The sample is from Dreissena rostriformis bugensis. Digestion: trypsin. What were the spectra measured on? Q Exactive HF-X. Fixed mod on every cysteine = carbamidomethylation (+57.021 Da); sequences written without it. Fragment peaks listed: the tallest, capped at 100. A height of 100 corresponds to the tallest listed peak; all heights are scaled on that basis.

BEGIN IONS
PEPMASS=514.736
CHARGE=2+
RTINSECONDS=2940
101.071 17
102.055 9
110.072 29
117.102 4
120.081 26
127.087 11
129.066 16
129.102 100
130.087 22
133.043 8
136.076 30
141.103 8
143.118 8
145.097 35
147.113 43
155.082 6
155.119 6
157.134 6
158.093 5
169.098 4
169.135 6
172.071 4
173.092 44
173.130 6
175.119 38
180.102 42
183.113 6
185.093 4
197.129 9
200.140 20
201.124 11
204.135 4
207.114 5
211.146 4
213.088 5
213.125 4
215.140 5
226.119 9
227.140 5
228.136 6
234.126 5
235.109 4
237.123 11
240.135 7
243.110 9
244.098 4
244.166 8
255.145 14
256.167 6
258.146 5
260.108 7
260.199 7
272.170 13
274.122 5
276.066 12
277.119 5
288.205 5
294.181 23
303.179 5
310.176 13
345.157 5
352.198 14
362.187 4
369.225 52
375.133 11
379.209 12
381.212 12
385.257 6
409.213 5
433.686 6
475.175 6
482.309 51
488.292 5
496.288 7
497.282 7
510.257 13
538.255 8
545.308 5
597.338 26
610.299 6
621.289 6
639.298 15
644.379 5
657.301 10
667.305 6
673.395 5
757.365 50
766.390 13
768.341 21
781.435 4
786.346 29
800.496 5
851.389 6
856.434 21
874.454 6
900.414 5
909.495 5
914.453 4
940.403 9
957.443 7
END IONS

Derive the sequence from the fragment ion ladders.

Precursor record: m/z 514.736 | charge 2+ | neutral mass 1027.457 Da.

y-ion ladder, read starting at the C-terminus, from H2O plus a proton (19.018):
y1 147.113: +128.095 = K
y2 310.176: +163.063 = Y
y3 381.212: +71.036 = A
y4 510.257: +129.045 = E
y5 639.298: +129.041 = E
y7 900.414: +261.116 = perhaps F + N (order unknown)
y8 957.443: +57.029 = G
MH+ - last y ion: 71.02 = A

The b ladder begins at 1.007 (a proton) and is read from the N-terminus:
b(n) 129.066: +128.059 = perhaps Q, or A + G (order unknown)
b(n) 243.110: +114.044 = N

Between the cleavages of b 243.110 and y 639.298, by the precursor mass: 147.06 = F

AGNFEEAYK is the matched peptide, and its calculated mass is 1027.461 Da.

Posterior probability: 99%
Fragment ions: 101.071 is a(2), 102.055 is Imm-E, 120.081 is Imm-F, 129.066 is b(2), 129.102 is y(1)-H2O, 130.087 is y(1)-NH3, 136.076 is Imm-Y, 147.113 is y(1), 243.110 is b(3), 310.176 is y(2), 381.212 is y(3), 510.257 is y(4), 621.289 is y(5)-H2O, 639.298 is y(5), 900.414 is y(7), 940.403 is y(8)-NH3, 957.443 is y(8)
Probable co-eluting peptide: TAVCDIPPR (2+, m/z 514.76): 173.092 is b(2), 175.119 is y(1), 272.170 is y(2), 369.225 is y(3), 482.309 is y(4), 597.338 is y(5), 757.365 is y(6), 856.434 is y(7)